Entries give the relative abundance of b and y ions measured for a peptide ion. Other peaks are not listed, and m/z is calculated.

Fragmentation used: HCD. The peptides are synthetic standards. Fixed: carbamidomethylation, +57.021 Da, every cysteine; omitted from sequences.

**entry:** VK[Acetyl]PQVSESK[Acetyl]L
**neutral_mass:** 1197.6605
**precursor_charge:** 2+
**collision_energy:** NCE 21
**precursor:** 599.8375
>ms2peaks
- 132.102:11 (y1)
- 270.181:76 (b2)
- 302.207:50 (y2)
- 389.239:58 (y3)
- 405.721:3 (b7^2)
- 495.293:14 (b4)
- 518.282:15 (y4)
- 534.290:21 (b9^2)
- 594.361:84 (b5)
- 605.314:65 (y5)
- 681.393:26 (b6)
- 704.383:13 (y6)
- 810.436:100 (b7)
- 897.468:59 (b8)
- 929.494:62 (y8)
- 1067.573:20 (b9)

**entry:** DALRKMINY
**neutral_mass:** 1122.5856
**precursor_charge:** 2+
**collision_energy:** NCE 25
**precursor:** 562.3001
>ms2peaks
- 182.081:100 (y1)
- 187.071:20 (b2)
- 296.124:67 (y2)
- 300.155:6 (b3)
- 409.208:11 (y3)
- 412.726:6 (y6^2)
- 414.742:13 (b7^2)
- 456.257:5 (b4)
- 469.268:18 (y7^2)
- 471.763:70 (b8^2)
- 504.787:91 (y8^2)
- 584.352:9 (b5)
- 668.344:13 (y5)
- 715.392:24 (b6)
- 828.476:70 (b7)
- 942.519:7 (b8)

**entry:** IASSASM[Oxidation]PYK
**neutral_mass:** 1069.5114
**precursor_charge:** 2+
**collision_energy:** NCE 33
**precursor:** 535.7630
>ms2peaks
- 147.113:15 (y1)
- 185.128:73 (b2)
- 272.160:6 (b3)
- 310.176:8 (y2)
- 359.193:1 (b4)
- 400.186:2 (y7^2)
- 407.229:100 (y3)
- 554.264:9 (y4)
- 641.296:26 (y5)
- 712.333:26 (y6)
- 799.365:27 (y7)
- 886.398:91 (y8)
- 957.435:47 (y9)

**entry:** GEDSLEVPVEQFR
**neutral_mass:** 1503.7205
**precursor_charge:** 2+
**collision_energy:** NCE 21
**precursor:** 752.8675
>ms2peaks
- 175.119:1 (y1)
- 187.071:2 (b2)
- 302.098:3 (b3)
- 322.187:1 (y2)
- 389.130:4 (b4)
- 450.246:2 (y3)
- 502.214:9 (b5)
- 579.289:3 (y4)
- 631.257:13 (b6)
- 659.836:1 (y11^2)
- 678.357:2 (y5)
- 730.325:33 (b7)
- 775.410:100 (y6)
- 874.478:25 (y7)
- 926.447:1 (b9)
- 1003.521:29 (y8)
- 1116.605:5 (y9)
- 1203.637:1 (y10)
- 1318.664:1 (y11)

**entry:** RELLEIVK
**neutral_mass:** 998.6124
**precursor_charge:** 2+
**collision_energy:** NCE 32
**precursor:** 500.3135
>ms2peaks
- 147.113:45 (y1)
- 246.181:22 (y2)
- 286.151:1 (b2)
- 321.184:3 (b5^2)
- 359.265:5 (y3)
- 399.235:5 (b3)
- 512.319:11 (b4)
- 641.362:100 (b5)
- 754.446:79 (b6)
- 843.519:2 (y7)
- 853.514:35 (b7)

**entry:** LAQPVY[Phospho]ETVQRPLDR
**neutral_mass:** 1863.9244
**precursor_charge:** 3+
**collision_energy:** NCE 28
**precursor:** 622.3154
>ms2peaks
- 175.119:4 (y1)
- 185.128:7 (b2)
- 313.187:7 (b3)
- 442.259:1 (y7^2)
- 492.783:2 (y8^2)
- 500.283:2 (y4)
- 557.304:4 (y9^2)
- 678.819:11 (y10^2)
- 728.353:7 (y11^2)
- 776.880:100 (y12^2)
- 876.427:3 (y14^2)

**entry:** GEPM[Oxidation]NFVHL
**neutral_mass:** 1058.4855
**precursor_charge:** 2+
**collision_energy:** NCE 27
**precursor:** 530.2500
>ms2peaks
- 187.071:7 (b2)
- 269.161:5 (y2)
- 368.229:1 (y3)
- 437.218:100 (y7^2)
- 629.341:4 (y5)
- 776.376:3 (y6)
- 873.429:16 (y7)

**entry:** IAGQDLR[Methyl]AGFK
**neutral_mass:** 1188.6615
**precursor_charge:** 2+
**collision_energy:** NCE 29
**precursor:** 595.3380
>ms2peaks
- 147.113:11 (y1)
- 185.128:26 (b2)
- 242.150:6 (b3)
- 294.181:6 (y2)
- 351.203:4 (y3)
- 353.224:1 (y6^2)
- 370.208:2 (b4)
- 422.240:5 (y4)
- 474.767:6 (y8^2)
- 485.235:7 (b5)
- 503.277:76 (y9^2)
- 538.796:100 (y10^2)
- 592.357:5 (y5)
- 705.441:20 (y6)
- 768.436:3 (b7)
- 820.468:19 (y7)
- 839.473:1 (b8)
- 896.495:6 (b9)
- 948.526:6 (y8)
- 1005.548:53 (y9)
- 1043.563:13 (b10)
- 1076.585:23 (y10)

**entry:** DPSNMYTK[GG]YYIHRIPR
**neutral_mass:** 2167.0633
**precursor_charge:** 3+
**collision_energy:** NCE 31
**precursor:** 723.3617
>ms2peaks
- 175.119:4 (y1)
- 213.087:15 (b2)
- 272.172:5 (y2)
- 300.119:14 (b3)
- 339.712:2 (y5^2)
- 385.256:2 (y3)
- 396.254:4 (y6^2)
- 414.162:10 (b4)
- 477.785:6 (y7^2)
- 541.357:2 (y4)
- 545.202:6 (b5)
- 559.317:14 (y8^2)
- 680.386:15 (y9^2)
- 708.266:2 (b6)
- 730.910:49 (y10^2)
- 812.441:100 (y11^2)
- 877.962:74 (y12^2)
- 934.983:75 (y13^2)
- 978.499:88 (y14^2)
- 1027.025:2 (y15^2)